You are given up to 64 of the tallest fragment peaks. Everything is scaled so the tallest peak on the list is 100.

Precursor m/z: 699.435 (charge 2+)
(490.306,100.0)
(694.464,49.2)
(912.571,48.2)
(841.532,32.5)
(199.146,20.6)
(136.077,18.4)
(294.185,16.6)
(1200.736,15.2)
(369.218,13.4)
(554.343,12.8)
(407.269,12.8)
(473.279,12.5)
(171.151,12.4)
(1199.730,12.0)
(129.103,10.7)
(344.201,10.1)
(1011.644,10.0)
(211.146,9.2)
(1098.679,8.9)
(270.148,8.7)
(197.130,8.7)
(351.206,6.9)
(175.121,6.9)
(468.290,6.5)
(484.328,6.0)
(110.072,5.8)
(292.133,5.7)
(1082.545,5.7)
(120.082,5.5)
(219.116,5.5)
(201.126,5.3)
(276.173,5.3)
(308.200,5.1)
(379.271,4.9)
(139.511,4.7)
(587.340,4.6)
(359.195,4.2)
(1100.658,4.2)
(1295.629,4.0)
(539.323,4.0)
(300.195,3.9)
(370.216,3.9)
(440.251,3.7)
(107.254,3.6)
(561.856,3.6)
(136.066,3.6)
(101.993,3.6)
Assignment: VVTSVAFPLPVLR
Confidence in the match: confident, 99%
PTMs: none; Molecular formula: C67H112N16O16; Calculated monoisotopic mass: 1396.8442 Da; Explained intensity: 54%; Backbone bonds with an ion: 8 of 12; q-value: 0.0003; Observed mass: 1396.855 Da; Cleavage: one end was not made by the enzyme; Residues whose order the peaks leave open: P8-L9, P10-L12
Peaks accounted for: F immonium at 120.082 | a2 at 171.151 | y1 at 175.121 | PV internal at 197.130 | b2 at 199.146 | VT internal at 201.126 | PL internal at 211.146 | AF internal at 219.116 | b3 at 300.195 | PLP internal at 308.200 | TSVA internal at 359.195 | b4-H2O at 369.218 | PLPV internal at 407.269 | b5-H2O at 468.290 | y4 at 484.328 | b6-H2O at 539.323 | y6 at 694.464 | y7 at 841.532 | y8 at 912.571 | y9 at 1011.644 | y10 at 1098.679 | y11 at 1199.730 | y11 iso1 at 1200.736

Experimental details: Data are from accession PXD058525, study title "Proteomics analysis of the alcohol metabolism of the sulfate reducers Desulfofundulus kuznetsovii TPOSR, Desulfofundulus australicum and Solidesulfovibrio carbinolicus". Experimental condition: material: cells; genotype: wild type; treatment: electron donor: methanol; dose: 20 mM; medium: sulfate basal medium with cobalt and vitamin B12; time: mid-exponential phase. The peptides come from proteins digested with trypsin. Instrument: Orbitrap Exploris 480 (fragmentation by HCD).